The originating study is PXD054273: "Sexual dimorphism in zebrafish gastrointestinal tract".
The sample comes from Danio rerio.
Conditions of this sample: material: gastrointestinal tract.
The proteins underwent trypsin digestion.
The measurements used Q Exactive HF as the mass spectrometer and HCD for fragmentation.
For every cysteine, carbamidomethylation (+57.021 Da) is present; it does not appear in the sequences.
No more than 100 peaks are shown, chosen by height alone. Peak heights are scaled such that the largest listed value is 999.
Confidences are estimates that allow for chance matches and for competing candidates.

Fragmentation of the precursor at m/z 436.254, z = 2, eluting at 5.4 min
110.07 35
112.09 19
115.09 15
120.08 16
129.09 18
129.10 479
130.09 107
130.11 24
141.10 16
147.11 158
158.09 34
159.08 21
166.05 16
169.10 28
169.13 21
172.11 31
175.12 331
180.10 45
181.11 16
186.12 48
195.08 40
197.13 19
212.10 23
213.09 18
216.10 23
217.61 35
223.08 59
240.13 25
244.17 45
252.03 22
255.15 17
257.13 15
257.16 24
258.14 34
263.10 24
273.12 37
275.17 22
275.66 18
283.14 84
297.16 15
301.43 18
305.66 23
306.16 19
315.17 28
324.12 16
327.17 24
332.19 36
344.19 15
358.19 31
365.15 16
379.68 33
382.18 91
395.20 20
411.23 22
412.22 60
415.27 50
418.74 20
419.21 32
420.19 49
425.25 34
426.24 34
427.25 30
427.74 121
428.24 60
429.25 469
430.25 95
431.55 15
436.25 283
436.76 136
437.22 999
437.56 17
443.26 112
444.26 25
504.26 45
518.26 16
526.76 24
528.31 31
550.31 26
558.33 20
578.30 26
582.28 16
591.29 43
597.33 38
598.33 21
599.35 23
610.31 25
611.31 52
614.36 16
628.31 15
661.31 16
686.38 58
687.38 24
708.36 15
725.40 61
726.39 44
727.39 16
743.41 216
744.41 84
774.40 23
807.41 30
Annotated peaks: 147.11 -> y1, 275.17 -> y2, 332.19 -> y3, 429.25 -> y4, 528.31 -> y5, 599.35 -> y6, 686.38 -> y7, 743.41 -> y8, 186.12 -> b2, 344.19 -> b4, 443.26 -> b5, 597.33 -> b7, 725.40 -> b8, 129.10 -> y1-H2O, 130.09 -> y1-NH3, 257.16 -> y2-H2O, 258.14 -> y2-NH3, 315.17 -> y3-NH3, 411.23 -> y4-H2O, 412.22 -> y4-NH3, 169.10 -> b2-NH3, 255.15 -> b3-H2O, 327.17 -> b4-NH3, 425.25 -> b5-H2O, 426.24 -> b5-NH3, 708.36 -> b8-NH3, 415.27 -> a5, 427.74 -> precursor-NH3^2+, 436.25 -> precursor^2+, 159.08 -> internal SA, 169.13 -> internal VP-CO, 197.13 -> internal VP, 216.10 -> internal GSA, 283.14 -> internal PGQ, 130.11 -> y1-H2O iso1, 430.25 -> y4 iso1, 444.26 -> b5 iso1, 598.33 -> b7 iso1, 744.41 -> y8 iso1
Peptide candidates:
* KGSAVPGQK | 0.99
Formula: C37H66N12O12
Bonds covered: 8 of 8
Protein's organism: Danio rerio
Observed mass: 870.493 Da
Order not shown by the fragments: none